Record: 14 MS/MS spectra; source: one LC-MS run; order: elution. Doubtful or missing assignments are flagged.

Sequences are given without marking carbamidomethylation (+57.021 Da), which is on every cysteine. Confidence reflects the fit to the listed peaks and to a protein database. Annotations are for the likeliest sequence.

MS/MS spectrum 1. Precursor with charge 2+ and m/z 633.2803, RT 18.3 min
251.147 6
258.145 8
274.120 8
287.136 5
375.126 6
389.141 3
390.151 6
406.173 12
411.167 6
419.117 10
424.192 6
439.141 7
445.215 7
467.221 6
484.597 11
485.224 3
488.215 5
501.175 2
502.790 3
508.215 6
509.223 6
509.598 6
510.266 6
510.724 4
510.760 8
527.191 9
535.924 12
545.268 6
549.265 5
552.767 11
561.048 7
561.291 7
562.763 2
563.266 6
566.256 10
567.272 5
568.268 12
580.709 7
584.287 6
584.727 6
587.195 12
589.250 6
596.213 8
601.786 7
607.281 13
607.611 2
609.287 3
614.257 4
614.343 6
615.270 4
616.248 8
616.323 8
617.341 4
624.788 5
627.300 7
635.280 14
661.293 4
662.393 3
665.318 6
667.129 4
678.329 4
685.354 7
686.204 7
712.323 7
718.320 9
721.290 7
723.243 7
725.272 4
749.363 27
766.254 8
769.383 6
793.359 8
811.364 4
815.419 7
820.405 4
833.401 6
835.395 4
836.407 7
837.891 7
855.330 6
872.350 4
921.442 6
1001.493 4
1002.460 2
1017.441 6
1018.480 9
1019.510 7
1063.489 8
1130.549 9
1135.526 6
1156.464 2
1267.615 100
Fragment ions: 508.215 y4; 607.281 y5; 678.329 y6; 749.363 y7; 1063.489 y10; 274.120 b3; 389.141 b4; 661.293 y6-NH3; 685.354 y7-CH4SO; 488.215 y9-NH3++
First choice: MAADQAAVDAM(ox)R
Probability: 0.85
Alternative assignments: anything else - 0.15
Mods: oxidation on M11; Mass error: -6.3 ppm; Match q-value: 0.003; Specificity: one end was not made by the enzyme

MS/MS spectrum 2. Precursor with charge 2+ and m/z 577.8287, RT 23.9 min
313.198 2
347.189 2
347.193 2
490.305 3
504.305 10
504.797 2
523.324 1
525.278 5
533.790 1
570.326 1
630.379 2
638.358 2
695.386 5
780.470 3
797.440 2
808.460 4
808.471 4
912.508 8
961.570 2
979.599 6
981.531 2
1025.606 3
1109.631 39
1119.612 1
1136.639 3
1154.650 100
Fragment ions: 347.193 y3; 630.379 y6; 313.198 b3; 525.278 b5; 638.358 b6; 695.386 b7; 808.471 b8; 981.531 y9-NH3; 780.470 a8; 1154.650 parent
First choice: GVRPDLGLKEA
Probability: 0.90
Mods: none; Mass error: -2.3 ppm; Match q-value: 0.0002; Specificity: one end was not made by the enzyme

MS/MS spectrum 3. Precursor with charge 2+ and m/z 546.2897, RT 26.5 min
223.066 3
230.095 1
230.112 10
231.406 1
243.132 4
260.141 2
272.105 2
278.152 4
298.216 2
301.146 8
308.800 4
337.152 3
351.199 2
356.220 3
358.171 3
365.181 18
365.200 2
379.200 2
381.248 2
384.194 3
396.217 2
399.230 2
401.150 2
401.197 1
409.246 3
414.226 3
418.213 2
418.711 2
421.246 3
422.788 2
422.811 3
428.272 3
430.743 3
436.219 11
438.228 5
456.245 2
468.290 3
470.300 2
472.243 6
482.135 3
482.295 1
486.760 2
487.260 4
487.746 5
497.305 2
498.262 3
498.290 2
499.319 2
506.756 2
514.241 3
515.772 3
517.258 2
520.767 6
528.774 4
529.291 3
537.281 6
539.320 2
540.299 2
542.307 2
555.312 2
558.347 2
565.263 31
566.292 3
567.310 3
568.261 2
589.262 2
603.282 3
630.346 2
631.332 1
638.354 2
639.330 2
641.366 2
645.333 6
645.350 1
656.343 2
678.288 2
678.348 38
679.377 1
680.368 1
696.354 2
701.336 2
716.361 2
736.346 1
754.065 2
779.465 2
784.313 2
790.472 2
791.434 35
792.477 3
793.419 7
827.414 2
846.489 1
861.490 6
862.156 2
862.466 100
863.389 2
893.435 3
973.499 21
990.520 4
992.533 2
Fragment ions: 278.152 y2; 365.181 y3; 436.219 y4; 565.263 y5; 678.348 y6; 791.434 y7; 396.217 y7++; 862.466 y8; 990.520 y9; 230.112 b2; 301.146 b3; 414.226 b4; 260.141 y2-H2O; 418.213 y4-H2O; 973.499 y9-NH3; 486.760 y9-H2O++; 638.354 b6-H2O; 639.330 b6-NH3; 537.281 parent-H2O++; 243.132 int. IQ(deam)
First choice: TQALIQ(deam)ASMK
Probability: 0.99
Mods: deamidation on Q6; Mass error: -4.0 ppm; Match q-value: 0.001

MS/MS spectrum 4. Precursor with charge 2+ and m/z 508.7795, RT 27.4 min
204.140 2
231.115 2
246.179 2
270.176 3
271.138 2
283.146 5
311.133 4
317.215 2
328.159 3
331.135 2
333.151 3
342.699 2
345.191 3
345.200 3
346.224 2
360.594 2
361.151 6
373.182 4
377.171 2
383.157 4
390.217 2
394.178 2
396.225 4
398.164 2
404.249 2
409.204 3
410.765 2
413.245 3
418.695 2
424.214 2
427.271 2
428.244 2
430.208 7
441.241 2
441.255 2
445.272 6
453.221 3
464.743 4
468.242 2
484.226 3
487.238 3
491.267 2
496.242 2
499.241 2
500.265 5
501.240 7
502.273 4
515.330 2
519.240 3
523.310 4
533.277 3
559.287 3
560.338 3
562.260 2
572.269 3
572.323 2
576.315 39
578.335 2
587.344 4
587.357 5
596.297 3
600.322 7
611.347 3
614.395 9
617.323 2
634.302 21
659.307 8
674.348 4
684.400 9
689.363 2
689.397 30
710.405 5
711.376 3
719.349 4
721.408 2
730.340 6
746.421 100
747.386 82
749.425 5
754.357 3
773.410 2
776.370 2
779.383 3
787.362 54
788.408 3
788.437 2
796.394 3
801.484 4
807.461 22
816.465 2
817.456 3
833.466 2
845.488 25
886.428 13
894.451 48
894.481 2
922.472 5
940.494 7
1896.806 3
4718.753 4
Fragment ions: 246.179 y2; 317.215 y3; 445.272 y4; 576.315 y5; 689.397 y6; 345.200 y6++; 746.421 y7; 845.488 y8; 271.138 b3; 328.159 b4; 441.241 b5; 428.244 y4-NH3; 559.287 y5-NH3; 311.133 b4-NH3; 424.214 b5-NH3; 754.357 b8-NH3; 413.245 a5; 500.265 parent-NH3++; 430.208 int. GLMQ
First choice: GNVGLMQAVK
Probability: 0.99
Mods: none; Mass error: -3.9 ppm; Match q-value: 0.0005; Specificity: one end was not made by the enzyme

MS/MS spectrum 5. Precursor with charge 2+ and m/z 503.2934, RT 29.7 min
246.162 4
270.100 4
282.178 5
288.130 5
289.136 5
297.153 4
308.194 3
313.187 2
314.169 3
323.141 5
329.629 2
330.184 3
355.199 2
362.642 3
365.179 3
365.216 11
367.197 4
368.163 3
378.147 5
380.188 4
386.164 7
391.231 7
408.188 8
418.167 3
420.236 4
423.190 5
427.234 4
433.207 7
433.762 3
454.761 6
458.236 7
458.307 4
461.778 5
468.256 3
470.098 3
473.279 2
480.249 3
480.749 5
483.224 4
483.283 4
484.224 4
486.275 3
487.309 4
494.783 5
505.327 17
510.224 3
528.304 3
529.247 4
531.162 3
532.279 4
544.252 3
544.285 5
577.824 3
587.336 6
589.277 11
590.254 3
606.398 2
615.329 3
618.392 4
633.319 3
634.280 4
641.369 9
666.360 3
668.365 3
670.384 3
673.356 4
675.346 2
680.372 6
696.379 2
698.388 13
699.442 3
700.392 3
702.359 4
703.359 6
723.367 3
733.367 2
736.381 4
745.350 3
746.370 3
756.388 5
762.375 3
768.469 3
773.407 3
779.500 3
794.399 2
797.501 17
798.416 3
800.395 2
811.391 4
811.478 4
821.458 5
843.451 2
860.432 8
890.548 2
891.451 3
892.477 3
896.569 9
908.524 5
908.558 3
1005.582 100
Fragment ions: 473.279 y4; 641.369 y6; 698.388 y7; 811.478 y8; 908.524 y9; 454.761 y9++; 308.194 b3; 365.216 b4; 494.783 parent-NH3++; 1005.582 parent
First choice: PPIGPALGQR
Probability: 0.70
Alternative assignments: anything else - 0.30

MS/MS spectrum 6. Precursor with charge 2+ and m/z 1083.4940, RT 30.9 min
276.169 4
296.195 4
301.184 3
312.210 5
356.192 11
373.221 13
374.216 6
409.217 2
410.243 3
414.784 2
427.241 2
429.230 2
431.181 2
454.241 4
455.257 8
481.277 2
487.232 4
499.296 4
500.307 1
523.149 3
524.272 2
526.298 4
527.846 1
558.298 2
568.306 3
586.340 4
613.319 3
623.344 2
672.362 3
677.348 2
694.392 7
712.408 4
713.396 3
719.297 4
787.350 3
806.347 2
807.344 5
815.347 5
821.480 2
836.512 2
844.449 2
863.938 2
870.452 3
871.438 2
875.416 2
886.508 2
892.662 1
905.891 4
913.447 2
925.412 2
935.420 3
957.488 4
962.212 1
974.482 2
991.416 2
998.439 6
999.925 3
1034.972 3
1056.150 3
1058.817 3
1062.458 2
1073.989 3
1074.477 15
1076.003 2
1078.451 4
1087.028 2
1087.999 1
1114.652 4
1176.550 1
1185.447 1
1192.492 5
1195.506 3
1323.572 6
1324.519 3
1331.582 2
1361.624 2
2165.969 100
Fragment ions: 276.169 y2; 373.221 y3; 558.298 y5; 991.416 y9; 1078.451 y10; 1192.492 y11; 905.891 y17++; 998.439 y20++; 356.192 b5; 455.257 b6; 526.298 b7; 613.319 b8; 712.408 b9; 974.482 b11; 1361.624 b15; 787.350 y7-H2O; 925.412 y18-H2O++; 694.392 b9-H2O; 1074.477 parent-H2O++; 2165.969 parent
First choice: AVAGGVASVMMNSGQ(deam)SCNAPTR
Probability: 0.90
Mods: deamidation on Q15; Mass error: +3.3 ppm; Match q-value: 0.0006

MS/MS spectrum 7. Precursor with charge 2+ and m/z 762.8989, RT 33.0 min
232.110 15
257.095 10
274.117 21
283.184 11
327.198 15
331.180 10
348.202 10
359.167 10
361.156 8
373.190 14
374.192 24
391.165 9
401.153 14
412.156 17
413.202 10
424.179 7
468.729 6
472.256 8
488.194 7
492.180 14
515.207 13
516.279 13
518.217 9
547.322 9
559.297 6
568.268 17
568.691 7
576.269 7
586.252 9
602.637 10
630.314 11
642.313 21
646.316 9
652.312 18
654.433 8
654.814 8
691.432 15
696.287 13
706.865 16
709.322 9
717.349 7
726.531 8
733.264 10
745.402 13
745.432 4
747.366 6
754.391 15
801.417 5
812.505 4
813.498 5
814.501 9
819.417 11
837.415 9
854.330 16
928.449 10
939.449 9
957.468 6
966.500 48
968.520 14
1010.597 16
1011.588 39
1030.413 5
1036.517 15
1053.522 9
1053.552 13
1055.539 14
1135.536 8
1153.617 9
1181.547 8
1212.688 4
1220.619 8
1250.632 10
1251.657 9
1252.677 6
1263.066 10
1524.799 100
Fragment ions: 547.322 y5; 819.417 y8; 966.500 y9; 1053.522 y10; 1251.657 y12; 274.117 b2; 373.190 b3; 472.256 b4; 559.297 b5; 801.417 y8-H2O; 1036.517 y10-NH3; 754.391 parent-NH3++
First choice: ICVVSFQGSTVTAR
Probability: 0.75
Alternative assignments: anything else - 0.25

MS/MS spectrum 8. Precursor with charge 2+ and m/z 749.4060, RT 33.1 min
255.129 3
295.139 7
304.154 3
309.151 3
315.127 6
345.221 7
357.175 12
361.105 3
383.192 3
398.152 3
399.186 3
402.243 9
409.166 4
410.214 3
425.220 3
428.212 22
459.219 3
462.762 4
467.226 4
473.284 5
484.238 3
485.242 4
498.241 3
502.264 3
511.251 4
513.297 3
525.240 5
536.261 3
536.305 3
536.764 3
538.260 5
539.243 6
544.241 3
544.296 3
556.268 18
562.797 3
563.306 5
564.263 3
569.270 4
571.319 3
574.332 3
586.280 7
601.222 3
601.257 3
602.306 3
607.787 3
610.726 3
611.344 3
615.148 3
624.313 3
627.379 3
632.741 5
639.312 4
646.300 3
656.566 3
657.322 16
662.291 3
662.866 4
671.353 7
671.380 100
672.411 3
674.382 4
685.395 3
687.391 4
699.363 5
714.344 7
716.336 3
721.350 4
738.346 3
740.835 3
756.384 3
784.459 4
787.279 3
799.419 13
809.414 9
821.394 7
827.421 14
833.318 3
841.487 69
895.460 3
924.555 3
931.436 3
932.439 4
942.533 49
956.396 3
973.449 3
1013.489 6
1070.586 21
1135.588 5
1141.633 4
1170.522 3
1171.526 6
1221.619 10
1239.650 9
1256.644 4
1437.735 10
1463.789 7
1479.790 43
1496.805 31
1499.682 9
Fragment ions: 345.221 y3; 402.243 y4; 473.284 y5; 574.332 y6; 671.380 y7; 784.459 y8; 841.487 y9; 942.533 y10; 1070.586 y11; 1141.633 y12; 571.319 y12++; 1256.644 y13; 357.175 b4; 428.212 b5; 556.268 b6; 657.322 b7; 714.344 b8; 827.421 b9; 462.762 y10-H2O++; 562.797 y12-NH3++; 1239.650 y13-NH3; 538.260 b6-H2O; 539.243 b6-NH3; 639.312 b7-H2O; 809.414 b9-H2O; 1135.588 b13-H2O; 315.127 int. DAQ
First choice: GALDAQTGLPTAGLGR
Probability: 0.99
Mods: none; Mass error: +1.8 ppm; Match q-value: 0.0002; Specificity: one end was not made by the enzyme

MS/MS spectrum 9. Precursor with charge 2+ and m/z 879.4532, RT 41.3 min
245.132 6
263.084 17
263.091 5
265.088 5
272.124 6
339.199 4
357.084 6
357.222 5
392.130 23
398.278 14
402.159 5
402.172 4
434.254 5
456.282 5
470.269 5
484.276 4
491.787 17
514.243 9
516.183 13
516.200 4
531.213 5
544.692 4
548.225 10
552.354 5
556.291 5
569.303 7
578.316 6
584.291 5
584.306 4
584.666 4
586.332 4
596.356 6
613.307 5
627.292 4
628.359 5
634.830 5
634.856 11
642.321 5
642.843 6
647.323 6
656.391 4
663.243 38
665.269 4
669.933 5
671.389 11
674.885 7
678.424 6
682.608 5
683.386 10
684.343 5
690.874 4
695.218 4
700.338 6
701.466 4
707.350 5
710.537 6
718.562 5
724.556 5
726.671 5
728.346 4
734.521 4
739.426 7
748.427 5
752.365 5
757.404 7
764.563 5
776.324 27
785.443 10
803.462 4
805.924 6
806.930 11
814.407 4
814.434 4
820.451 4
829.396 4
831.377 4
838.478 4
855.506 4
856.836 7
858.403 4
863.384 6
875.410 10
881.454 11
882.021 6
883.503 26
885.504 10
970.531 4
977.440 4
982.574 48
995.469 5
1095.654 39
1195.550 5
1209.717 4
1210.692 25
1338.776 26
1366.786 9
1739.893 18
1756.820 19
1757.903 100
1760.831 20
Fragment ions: 263.084 y2; 392.130 y3; 548.225 y5; 663.243 y6; 776.324 y7; 875.410 y8; 398.278 b4; 552.354 b6; 683.386 b7; 883.503 b9; 982.574 b10; 491.787 b10++; 1095.654 b11; 1210.692 b12; 1366.786 b14; 748.427 b15++; 805.924 b16++; 814.407 y16-NH3++; 674.885 b14-H2O++; 855.506 a9; 1338.776 a14; 1757.903 parent; 272.124 int. DGV
First choice: LGVKPGMTVVIDGVEDE
Probability: 0.99
Mods: none; Mass error: +0.1 ppm; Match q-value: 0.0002; Specificity: one end was not made by the enzyme

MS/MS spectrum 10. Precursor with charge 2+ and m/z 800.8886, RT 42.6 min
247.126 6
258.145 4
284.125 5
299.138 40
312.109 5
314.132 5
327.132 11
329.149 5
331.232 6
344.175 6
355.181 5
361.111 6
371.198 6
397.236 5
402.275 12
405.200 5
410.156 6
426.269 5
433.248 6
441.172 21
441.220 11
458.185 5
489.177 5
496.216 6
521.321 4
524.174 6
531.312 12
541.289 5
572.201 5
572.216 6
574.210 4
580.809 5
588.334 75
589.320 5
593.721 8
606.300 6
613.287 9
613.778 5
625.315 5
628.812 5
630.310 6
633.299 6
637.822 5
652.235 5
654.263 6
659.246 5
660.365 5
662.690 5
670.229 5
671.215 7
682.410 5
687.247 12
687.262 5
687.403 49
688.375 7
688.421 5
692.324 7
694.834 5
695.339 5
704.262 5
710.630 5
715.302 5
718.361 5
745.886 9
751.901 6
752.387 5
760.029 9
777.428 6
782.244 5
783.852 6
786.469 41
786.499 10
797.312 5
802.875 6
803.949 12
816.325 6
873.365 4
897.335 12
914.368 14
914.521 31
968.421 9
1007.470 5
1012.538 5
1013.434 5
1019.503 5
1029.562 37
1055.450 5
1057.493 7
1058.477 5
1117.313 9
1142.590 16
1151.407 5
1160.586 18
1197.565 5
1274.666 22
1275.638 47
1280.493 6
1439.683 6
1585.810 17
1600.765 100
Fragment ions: 331.232 y3; 402.275 y4; 531.312 y5; 588.334 y6; 687.403 y7; 786.469 y8; 914.521 y9; 1029.562 y10; 1160.586 y11; 580.809 y11++; 1274.666 y12; 637.822 y12++; 327.132 b2; 441.172 b3; 572.216 b4; 687.247 b5; 914.368 b7; 1013.434 b8; 1012.538 y10-NH3; 1142.590 y11-H2O; 628.812 y12-H2O++; 670.229 b5-NH3; 897.335 b7-NH3; 299.138 a2; 659.246 a5; 1600.765 parent; 489.177 int. NMDQ
First choice: YYNMDQVVGQ(deam)ALAK
Probability: 0.99
Mods: deamidation on Q10; Mass error: +1.5 ppm; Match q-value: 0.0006

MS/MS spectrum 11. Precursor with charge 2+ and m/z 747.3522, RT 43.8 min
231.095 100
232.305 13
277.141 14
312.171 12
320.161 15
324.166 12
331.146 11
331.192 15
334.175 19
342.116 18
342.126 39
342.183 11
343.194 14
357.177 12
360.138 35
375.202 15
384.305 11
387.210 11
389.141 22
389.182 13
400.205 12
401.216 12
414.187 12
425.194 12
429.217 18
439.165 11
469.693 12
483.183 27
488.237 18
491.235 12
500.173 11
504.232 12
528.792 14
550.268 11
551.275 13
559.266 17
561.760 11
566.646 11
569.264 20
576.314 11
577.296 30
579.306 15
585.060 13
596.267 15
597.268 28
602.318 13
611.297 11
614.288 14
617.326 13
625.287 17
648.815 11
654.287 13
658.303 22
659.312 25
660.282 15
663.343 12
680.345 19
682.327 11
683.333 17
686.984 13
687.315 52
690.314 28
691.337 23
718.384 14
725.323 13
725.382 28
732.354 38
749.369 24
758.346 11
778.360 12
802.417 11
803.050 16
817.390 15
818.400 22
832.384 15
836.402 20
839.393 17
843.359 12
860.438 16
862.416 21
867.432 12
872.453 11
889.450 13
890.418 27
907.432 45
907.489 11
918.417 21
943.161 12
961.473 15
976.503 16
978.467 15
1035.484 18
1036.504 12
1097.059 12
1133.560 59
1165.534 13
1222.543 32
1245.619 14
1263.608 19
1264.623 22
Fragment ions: 231.095 y2; 360.138 y3; 658.303 y7; 577.296 b6; 836.402 b8; 907.432 b9; 978.467 b10; 1035.484 b11; 1263.608 b13; 342.126 y3-H2O; 569.264 y6-H2O; 690.314 b7-H2O; 818.400 b8-H2O; 890.418 b9-NH3; 357.177 int. AGVE
First choice: TGSLFAMQAAGVEPD
Probability: 0.99
Mods: none; Mass error: +2.0 ppm; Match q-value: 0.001; Specificity: one end was not made by the enzyme

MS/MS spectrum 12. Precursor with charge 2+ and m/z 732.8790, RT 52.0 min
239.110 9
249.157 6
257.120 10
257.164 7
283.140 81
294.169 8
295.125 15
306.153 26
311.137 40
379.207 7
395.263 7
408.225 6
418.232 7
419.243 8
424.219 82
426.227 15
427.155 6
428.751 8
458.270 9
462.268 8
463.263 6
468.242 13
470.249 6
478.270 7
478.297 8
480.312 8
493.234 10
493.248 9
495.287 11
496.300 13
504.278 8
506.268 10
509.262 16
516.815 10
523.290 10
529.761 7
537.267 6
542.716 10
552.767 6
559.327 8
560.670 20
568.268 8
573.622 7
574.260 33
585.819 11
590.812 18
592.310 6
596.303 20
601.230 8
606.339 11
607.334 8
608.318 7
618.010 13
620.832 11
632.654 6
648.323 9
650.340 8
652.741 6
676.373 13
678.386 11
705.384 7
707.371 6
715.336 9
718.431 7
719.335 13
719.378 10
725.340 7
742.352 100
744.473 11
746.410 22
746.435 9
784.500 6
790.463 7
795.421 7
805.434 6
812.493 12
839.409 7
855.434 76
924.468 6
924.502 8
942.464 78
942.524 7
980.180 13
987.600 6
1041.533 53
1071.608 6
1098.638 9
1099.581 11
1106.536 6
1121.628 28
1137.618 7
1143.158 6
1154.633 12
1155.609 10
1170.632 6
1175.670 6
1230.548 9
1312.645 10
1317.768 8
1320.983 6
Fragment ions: 295.125 y2; 574.260 y5; 742.352 y7; 855.434 y8; 942.464 y9; 1041.533 y10; 1154.633 y11; 311.137 b2; 424.219 b3; 523.290 b4; 1099.581 b10; 1170.632 b11; 585.819 b11++; 924.468 y9-H2O; 592.310 b5-H2O; 705.384 b6-H2O; 650.340 b12-H2O++; 283.140 a2; 306.153 int. PAH
First choice: FYLVSLPAHAAFE
Probability: 0.99
Mods: none; Mass error: -1.0 ppm; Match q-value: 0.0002; Specificity: one end was not made by the enzyme

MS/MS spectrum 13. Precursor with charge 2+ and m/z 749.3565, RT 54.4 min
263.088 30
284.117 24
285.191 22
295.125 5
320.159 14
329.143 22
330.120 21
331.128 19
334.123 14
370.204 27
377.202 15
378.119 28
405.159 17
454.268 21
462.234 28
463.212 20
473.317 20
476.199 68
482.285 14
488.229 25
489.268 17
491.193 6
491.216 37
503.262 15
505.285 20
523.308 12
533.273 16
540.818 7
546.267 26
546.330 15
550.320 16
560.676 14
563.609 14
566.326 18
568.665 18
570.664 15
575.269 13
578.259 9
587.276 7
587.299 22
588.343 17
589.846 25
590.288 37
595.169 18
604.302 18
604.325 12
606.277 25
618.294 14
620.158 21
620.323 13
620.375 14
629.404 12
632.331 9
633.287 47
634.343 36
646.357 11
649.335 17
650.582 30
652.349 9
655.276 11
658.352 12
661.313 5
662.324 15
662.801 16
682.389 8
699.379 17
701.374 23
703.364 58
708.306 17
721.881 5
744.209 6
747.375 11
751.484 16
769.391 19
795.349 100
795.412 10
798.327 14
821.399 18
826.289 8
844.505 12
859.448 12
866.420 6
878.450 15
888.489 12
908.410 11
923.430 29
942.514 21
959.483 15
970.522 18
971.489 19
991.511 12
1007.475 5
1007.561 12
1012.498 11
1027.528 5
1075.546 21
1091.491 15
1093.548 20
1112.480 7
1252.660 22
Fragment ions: 263.088 y2; 334.123 y3; 405.159 y4; 476.199 y5; 575.269 y6; 795.349 y8; 590.288 b5; 703.364 b6; 866.420 b7; 1093.548 b10; 1075.546 b10-H2O; 320.159 int. YGV; 329.143 int. AAAD; 489.268 int. DFIL; 491.216 int. DDFI
First choice: VDDFILYGVAAADE
Probability: 0.99
Mods: none; Mass error: -3.4 ppm; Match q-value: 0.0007; Specificity: one end was not made by the enzyme

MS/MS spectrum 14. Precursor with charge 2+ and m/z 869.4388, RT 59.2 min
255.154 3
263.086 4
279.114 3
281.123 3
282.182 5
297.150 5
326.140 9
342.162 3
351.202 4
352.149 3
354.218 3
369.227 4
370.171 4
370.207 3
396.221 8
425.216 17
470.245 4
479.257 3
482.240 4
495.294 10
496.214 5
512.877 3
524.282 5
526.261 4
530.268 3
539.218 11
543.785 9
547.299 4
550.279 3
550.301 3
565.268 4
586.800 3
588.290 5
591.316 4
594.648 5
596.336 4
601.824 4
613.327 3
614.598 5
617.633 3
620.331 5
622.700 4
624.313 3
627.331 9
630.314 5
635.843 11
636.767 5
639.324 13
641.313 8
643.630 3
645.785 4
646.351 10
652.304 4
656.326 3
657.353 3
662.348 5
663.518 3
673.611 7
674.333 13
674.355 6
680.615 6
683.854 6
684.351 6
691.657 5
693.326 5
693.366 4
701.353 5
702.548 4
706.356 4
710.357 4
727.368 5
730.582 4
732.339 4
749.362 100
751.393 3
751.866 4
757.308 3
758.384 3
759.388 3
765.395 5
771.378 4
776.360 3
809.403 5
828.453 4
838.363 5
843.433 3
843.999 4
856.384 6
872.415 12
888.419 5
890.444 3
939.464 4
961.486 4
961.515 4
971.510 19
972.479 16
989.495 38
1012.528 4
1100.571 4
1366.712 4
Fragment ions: 539.218 y5; 652.304 y6; 749.362 y7; 656.326 b7; 727.368 b8; 890.444 b9; 989.495 b10; 732.339 y7-NH3; 326.140 b4-H2O; 425.216 b5-H2O; 524.282 b6-H2O; 710.357 b8-NH3; 872.415 b9-H2O; 971.510 b10-H2O; 972.479 b10-NH3; 1366.712 b14-H2O; 396.221 int. PLAN
First choice: GNATVVNAYVPLANMFG
Probability: 0.85
Alternative assignments: anything else - 0.15
Mods: none; Mass error: +4.3 ppm; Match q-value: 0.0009; Specificity: one end was not made by the enzyme

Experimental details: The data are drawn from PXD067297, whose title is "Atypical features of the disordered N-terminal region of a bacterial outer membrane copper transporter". The biological source of the sample is Caulobacter vibrioides NA1000. The sample: strain: NA1000; medium: PYE. Protease: trypsin. The spectra were recorded on timsTOF Pro.